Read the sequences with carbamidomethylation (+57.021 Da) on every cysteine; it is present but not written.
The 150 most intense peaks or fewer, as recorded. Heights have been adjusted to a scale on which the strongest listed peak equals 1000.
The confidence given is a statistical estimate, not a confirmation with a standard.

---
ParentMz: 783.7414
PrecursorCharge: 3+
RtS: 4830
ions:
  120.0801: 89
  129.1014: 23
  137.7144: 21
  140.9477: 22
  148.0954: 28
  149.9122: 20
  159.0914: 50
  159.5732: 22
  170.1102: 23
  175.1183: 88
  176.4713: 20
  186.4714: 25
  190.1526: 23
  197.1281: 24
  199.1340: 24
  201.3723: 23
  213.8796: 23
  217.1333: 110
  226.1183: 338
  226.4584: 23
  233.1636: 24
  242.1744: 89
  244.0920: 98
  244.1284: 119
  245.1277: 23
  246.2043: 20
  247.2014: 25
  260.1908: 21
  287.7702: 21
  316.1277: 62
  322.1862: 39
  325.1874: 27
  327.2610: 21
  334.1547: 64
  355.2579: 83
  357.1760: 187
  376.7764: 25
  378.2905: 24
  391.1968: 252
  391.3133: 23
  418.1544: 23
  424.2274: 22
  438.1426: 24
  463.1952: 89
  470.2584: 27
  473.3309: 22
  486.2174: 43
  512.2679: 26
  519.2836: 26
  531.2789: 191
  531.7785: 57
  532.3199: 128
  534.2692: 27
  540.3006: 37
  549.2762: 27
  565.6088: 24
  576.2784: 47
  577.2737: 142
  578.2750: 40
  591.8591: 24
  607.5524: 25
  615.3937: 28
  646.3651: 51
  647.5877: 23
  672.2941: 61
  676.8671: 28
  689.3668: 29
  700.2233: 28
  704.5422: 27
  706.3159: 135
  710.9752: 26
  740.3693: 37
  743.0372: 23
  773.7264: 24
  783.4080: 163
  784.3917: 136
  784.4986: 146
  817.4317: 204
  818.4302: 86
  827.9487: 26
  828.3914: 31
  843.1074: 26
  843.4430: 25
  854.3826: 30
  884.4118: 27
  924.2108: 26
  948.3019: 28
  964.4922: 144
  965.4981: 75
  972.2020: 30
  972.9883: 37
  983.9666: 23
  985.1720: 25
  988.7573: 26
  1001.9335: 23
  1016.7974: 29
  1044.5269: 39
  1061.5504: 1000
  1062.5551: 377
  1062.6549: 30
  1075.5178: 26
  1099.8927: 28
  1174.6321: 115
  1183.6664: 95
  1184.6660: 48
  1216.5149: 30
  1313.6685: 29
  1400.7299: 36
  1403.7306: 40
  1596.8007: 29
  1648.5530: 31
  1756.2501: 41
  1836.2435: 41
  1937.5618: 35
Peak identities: [(175.1183, "y1"), (322.1862, "y2"), (532.3199, "y4"), (646.3651, "y5"), (817.4317, "y7"), (964.4922, "y8"), (1061.5504, "y9"), (531.2789, "y9^2+"), (1174.6321, "y10"), (244.1284, "b2"), (391.1968, "b3"), (577.2737, "b4"), (706.3159, "b5"), (1044.5269, "y9-17"), (226.1183, "b2-18"), (549.2762, "a4"), (217.1333, "internal PF-28"), (244.0920, "internal QD"), (245.1277, "internal PF"), (316.1277, "internal WE"), (325.1874, "internal NPI"), (334.1547, "internal FW"), (357.1760, "internal LQD"), (463.1952, "internal FWE"), (470.2584, "internal LQDI"), (486.2174, "internal ELQD"), (576.2784, "internal IFWE"), (120.0801, "F immonium"), (159.0914, "W immonium"), (531.7785, "y9^2+ isotope"), (578.2750, "b4 isotope"), (818.4302, "y7 isotope"), (965.4981, "y8 isotope"), (1062.5551, "y9 isotope")]
Rank 1: (+43.01)-SIFWELQDIIPFGNNPIFR
Confidence: almost certain, 99%
Modified residues: carbamylation on the N-terminus; Calculated mass: 2348.1954 Da; Precursor mass error: +3.0 ppm; From protein: Delta(24)-sterol reductase (DHCR24, Q15392); Species: Homo sapiens; Measured neutral mass: 2348.202 Da; Order not fixed by the main ion series: S1-I2, L6-I9, G13-N14, P16-I17

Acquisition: The analysed material came from Homo sapiens. Conditions of this sample: clinical group: histologically normal; time: fetal; material: testis; extract: basic reversed-phase peptide fractionation; method: basic reversed-phase fractionation, LTQ Orbitrap Elite; fraction: 03. Enzyme used for proteolysis: trypsin. Fragment ions were generated by HCD.